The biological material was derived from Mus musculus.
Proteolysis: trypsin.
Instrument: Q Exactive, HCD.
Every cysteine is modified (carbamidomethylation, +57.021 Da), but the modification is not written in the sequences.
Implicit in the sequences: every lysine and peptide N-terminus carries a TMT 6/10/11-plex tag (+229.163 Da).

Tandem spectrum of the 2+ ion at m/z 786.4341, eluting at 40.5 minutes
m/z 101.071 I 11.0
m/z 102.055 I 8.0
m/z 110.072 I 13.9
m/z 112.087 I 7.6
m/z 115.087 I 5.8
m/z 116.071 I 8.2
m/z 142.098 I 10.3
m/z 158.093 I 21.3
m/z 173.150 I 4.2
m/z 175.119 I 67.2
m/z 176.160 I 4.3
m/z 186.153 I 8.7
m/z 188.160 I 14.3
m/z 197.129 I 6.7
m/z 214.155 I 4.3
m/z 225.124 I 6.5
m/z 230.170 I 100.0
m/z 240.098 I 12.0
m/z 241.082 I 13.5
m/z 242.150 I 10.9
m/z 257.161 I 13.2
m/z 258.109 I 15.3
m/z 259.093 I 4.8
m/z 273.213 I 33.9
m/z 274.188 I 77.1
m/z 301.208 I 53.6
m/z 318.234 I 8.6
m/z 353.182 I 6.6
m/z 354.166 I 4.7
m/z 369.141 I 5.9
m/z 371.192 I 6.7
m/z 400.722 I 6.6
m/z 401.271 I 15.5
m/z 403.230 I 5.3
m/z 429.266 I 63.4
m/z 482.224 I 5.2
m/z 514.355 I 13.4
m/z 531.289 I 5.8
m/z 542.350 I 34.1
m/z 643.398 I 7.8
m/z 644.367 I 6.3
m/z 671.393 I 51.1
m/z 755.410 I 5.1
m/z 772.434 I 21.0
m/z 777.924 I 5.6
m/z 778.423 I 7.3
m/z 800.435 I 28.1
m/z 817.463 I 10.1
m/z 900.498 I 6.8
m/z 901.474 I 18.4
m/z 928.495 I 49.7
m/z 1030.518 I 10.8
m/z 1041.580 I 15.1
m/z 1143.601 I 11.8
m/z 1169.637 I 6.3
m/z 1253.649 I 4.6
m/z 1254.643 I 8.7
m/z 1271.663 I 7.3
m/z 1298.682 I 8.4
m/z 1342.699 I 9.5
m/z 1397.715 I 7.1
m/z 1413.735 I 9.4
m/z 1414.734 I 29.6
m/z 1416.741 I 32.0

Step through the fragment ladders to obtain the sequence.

Neutral mass 1570.854 Da (precursor m/z 786.4341, 2+).

y-ion series, C-terminus onward, starting at 19.018 (water plus a proton):
y1 175.119: +156.101 = R
y2 274.188: +99.069 = V
y3 403.230: +129.042 = E
y4 531.289: +128.059 = Q
y5 644.367: +113.078 = L/I
y6 772.434: +128.067 = Q
y7 901.474: +129.040 = E
y8 1030.518: +129.044 = E
y9 1143.601: +113.083 = L/I
y10 1271.663: +128.062 = Q
Delta mass, final y ion to intact peptide (MH+): 300.20 = A with the terminal +229.16

b-ion series, N-terminus onward, starting at 1.007 (a proton):
b1 301.208: +300.201 = A with the terminal +229.16
b2 429.266: +128.058 = Q
b3 542.350: +113.084 = L/I
b4 671.393: +129.043 = E
b5 800.435: +129.042 = E
b6 928.495: +128.060 = Q
b7 1041.580: +113.085 = L/I
b8 1169.637: +128.057 = Q
b9 1298.682: +129.045 = E
From the last b ion to the whole peptide (MH+, less water): 255.17 = a gap consistent with R + V

Result: AQLEEQLQEVR, 1570.852 Da (calculated). These steps cannot tell L from I.

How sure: 99%
Explained peaks: 101.071 -> Imm-Q; 102.055 -> Imm-E; 112.087 -> Imm-R-NH3; 158.093 -> y1-NH3; 175.119 -> y1; 214.155 -> internal QL-CO; 230.170 -> intact tag; 240.098 -> internal EQ-H2O; 241.082 -> internal EE-H2O; 242.150 -> internal QL; 257.161 -> y2-NH3; 258.109 -> internal EQ; 259.093 -> internal EE; 273.213 -> a1; 274.188 -> y2; 301.208 -> b1; 353.182 -> internal QLE-H2O; 371.192 -> internal QLE; 401.271 -> a2; 403.230 -> y3; 429.266 -> b2; 514.355 -> a3; 531.289 -> y4; 542.350 -> b3; 643.398 -> a4; 644.367 -> y5; 671.393 -> b4; 755.410 -> y6-NH3; 772.434 -> y6; 777.924 -> precursor-NH3^2; 778.423 -> precursor-NH3^2 isotope; 800.435 -> b5; 900.498 -> a6; 901.474 -> y7; 928.495 -> b6; 1030.518 -> y8; 1041.580 -> b7; 1143.601 -> y9; 1169.637 -> b8; 1253.649 -> y10-H2O; 1254.643 -> y10-NH3; 1271.663 -> y10; 1298.682 -> b9